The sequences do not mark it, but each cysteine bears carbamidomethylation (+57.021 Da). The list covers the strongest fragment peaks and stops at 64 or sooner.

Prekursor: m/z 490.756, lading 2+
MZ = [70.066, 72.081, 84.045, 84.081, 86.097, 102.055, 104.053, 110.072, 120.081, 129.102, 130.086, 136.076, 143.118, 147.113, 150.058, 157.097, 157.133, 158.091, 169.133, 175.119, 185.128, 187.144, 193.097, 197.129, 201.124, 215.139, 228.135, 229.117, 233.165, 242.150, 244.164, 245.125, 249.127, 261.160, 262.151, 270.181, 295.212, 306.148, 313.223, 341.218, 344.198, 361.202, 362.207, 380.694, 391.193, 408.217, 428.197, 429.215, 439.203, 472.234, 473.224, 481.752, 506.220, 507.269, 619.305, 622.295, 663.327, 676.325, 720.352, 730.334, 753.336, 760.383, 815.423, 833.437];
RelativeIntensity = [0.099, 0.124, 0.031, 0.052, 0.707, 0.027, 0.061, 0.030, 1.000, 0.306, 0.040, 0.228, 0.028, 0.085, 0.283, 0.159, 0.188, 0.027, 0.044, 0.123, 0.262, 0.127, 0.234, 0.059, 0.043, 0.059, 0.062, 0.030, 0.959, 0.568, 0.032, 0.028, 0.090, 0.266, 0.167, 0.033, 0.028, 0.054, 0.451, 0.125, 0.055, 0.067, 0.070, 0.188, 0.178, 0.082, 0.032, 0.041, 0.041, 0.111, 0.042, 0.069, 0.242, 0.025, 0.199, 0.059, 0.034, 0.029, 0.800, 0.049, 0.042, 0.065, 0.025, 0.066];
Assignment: FLTLDESR, 99%
Molecular formula: C43H69N11O15 | Matched intensity: 55% | Cleavages seen: 7 of 7 | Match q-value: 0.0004 | Source protein: Cytosolic purine 5'-nucleotidase (PSYICH_LOCUS2257, A0A9P0CLU3) | Residues: 179-186
Peak assignments: immonium E-H2O = 84.045; immonium L/I = 86.097; immonium E = 102.055; immonium F = 120.081; y1-NH3 = 158.091; y1 = 175.119; internal LT-CO = 187.144; internal LT-H2O = 197.129; internal LD-CO = 201.124; internal LT = 215.139; internal LD = 229.117; a2 = 233.165; y2-NH3 = 245.125; b2 = 261.160; y2 = 262.151; b3-H2O = 344.198; b3 = 362.207; y3 = 391.193; y7-H2O^2 = 408.217; precursor-H2O^2 = 481.752; y4 = 506.220; y5 = 619.305; y6 = 720.352; y7-H2O = 815.423; y7 = 833.437

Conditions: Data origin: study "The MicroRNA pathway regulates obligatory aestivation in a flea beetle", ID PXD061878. Organism: Psylliodes chrysocephalus. Whole bodies of four females pooled, urea/thiourea extraction, chloroform/methanol precipitation, trypsin digestion in RapiGest, C18 StageTip cleanup; nano-LC reversed phase on Q Exactive HF, data-dependent top-10 HCD, label-free quantification in MaxQuant. The protein sample was treated with trypsin for digestion. Tandem mass spectra were obtained by HCD.